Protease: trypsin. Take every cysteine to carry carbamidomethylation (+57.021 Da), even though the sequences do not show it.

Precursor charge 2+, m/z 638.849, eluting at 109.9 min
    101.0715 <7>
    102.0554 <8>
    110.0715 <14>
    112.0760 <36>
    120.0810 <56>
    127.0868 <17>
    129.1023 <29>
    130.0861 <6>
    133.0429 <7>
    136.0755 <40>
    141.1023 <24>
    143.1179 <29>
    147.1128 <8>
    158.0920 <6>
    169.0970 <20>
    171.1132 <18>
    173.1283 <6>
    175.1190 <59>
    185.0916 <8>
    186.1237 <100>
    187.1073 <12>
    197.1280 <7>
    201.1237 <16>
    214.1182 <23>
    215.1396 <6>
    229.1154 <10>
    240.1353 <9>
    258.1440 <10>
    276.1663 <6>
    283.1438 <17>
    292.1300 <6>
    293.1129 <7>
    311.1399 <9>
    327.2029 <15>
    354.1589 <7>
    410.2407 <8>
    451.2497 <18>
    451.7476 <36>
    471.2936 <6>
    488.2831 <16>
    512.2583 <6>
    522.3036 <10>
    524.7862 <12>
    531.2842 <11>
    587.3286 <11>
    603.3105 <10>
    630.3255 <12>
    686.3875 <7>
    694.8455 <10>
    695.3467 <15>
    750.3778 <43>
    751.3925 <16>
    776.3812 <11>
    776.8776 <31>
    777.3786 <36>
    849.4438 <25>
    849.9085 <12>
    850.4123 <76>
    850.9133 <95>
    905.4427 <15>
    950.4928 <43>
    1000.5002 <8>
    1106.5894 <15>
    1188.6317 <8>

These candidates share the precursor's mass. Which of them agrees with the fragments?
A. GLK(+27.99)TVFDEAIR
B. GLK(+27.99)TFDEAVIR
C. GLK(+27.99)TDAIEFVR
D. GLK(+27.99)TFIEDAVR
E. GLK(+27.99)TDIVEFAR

Choice A (GLK(+27.99)TVFDEAIR). b and y ions that find a matching peak: 9 for A, 6 for B, 6 for C, 6 for D and 6 for E.

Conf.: 0.90
Ions assigned: 102.0554 -> imm E; 120.0810 -> imm F; 143.1179 -> a2; 158.0920 -> y1-NH3; 171.1132 -> b2; 175.1190 -> y1; 327.2029 -> b3; 410.2407 -> b4-H2O; 488.2831 -> y4; 603.3105 -> y5; 750.3778 -> y6; 849.4438 -> y7; 950.4928 -> y8; 1106.5894 -> y9